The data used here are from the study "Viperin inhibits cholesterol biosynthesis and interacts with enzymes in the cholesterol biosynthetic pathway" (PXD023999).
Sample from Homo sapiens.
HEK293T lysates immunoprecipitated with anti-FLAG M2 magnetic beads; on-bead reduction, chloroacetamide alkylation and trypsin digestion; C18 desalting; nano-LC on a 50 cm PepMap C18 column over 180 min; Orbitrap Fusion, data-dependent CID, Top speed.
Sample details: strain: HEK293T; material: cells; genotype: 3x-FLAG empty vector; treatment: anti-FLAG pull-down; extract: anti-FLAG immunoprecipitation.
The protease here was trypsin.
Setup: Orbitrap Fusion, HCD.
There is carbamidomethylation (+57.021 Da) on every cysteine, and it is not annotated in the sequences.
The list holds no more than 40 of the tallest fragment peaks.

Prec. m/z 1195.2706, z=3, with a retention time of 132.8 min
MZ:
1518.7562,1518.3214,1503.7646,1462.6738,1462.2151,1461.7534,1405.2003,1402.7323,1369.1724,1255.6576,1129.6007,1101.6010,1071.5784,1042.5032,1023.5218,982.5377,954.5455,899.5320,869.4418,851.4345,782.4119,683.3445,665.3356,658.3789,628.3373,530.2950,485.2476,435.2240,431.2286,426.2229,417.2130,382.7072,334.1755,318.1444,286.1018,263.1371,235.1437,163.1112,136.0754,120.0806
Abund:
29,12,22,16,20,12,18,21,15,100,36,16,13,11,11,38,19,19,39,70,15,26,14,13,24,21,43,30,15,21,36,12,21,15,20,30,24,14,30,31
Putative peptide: VYATILN[Deamidated]AGTNTDGFKEQGVTFPSGDIQEQLIR
Match probability: 35%
Alternative assignments: VYATILNAGTNTDGFKEQ[Deamidated]GVTFPSGDIQEQLIR (confidence 25%); VYATILNAGTN[Deamidated]TDGFKEQGVTFPSGDIQEQLIR (confidence 10%)
The peaks do not settle the modification site.
Observed mass: 3582.790 Da
Peak assignments, assuming the first:
120.0806 → immonium F
136.0754 → immonium Y
235.1437 → a2
263.1371 → b2
334.1755 → b3
417.2130 → b4-H2O
435.2240 → b4
530.2950 → b5-H2O
628.3373 → y11²⁺
658.3789 → y5
899.5320 → y7
1071.5784 → y9
1255.6576 → y11
1369.1724 → y25²⁺
1402.7323 → y12
1462.2151 → y27²⁺
1503.7646 → y13
1518.7562 → y28²⁺